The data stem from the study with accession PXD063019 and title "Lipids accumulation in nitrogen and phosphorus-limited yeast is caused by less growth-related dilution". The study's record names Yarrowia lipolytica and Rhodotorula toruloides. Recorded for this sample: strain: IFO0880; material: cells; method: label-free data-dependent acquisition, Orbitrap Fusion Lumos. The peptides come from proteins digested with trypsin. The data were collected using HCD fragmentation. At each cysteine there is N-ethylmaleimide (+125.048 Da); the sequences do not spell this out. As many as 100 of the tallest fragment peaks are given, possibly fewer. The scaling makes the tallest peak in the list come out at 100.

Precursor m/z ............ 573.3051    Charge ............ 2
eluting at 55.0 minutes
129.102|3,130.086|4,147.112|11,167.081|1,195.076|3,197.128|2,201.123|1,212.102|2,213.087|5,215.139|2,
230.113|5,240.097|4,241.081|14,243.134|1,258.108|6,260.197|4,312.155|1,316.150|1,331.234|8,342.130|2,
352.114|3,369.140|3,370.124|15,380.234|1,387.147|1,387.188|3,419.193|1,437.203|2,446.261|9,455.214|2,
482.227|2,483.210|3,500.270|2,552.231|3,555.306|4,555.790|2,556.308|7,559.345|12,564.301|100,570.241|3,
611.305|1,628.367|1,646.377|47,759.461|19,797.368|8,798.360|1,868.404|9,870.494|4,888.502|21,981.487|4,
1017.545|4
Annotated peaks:
  147.112 y1+
  260.197 y2+
  331.234 y3+
  446.261 y4+
  559.345 y5+
  646.377 y6+
  759.461 y7+
  380.234 y7++
  888.502 y8+
  1017.545 y9+
  258.108 b2+
  387.147 b3+
  129.102 y1-H2O+
  130.086 y1-NH3+
  628.367 y6-H2O+
  870.494 y8-H2O+
  500.270 y9-H2O++
  240.097 b2-H2O+
  241.081 b2-NH3+
  369.140 b3-H2O+
  370.124 b3-NH3+
  482.227 b4-H2O+
  483.210 b4-NH3+
  570.241 b5-NH3+
  797.368 b7-H2O+
  868.404 b8-H2O+
  981.487 b9-H2O+
  230.113 a2+
  564.301 p-H2O++
  201.123 internal-LS
  215.139 internal-EL-CO
  243.134 internal-EL
  316.150 internal-SLD
  387.188 internal-SLDA
Shortlist:
#1 QEELSLDAIK, secure, 99%
Chemical formula: C49H84N12O19 | Monoisotopic mass: 1144.5976 Da | Error: -1.7 ppm | Matched intensity: 88% | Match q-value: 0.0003 | Neutral mass: 1144.596 Da | Residues whose order the peaks leave open: none